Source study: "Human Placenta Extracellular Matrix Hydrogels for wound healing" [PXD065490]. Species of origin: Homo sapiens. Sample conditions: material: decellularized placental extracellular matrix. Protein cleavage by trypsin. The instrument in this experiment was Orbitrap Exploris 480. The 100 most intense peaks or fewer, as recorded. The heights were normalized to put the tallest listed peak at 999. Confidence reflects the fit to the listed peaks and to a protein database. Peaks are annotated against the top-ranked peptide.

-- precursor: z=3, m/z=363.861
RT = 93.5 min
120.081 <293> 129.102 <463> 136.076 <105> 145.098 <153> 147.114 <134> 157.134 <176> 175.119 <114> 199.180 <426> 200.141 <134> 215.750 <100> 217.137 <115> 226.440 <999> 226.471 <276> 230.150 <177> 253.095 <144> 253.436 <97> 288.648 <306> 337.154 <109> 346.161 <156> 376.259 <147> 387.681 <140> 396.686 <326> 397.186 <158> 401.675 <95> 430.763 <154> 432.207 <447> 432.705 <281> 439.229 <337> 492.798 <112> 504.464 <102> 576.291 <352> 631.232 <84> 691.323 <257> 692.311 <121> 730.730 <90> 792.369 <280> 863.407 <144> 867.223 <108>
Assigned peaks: 175.119 is y1 | 439.229 is y3 | 576.291 is y4 | 288.648 is y4^2 | 691.323 is y5 | 346.161 is y5^2 | 792.369 is y6 | 396.686 is y6^2 | 863.407 is y7 | 432.207 is y7^2 | 337.154 is y5-H2O^2 | 387.681 is y6-H2O^2 | 199.180 is a2 | 253.095 is int. DH | 136.076 is immonium Y | 397.186 is y6^2 M+1 | 432.705 is y7^2 M+1
Peptide candidates:
- IIATDHTYR | 99%
Modifications: none
Formula: C48H76N14O15
Cleavages seen: 6 of 8
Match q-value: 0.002
Protein: Collagen alpha-1(VI) chain (COL6A1, P12109)
Position in protein: 202-210
Observed mass: 1088.561 Da
Order taken from the database: T7-Y8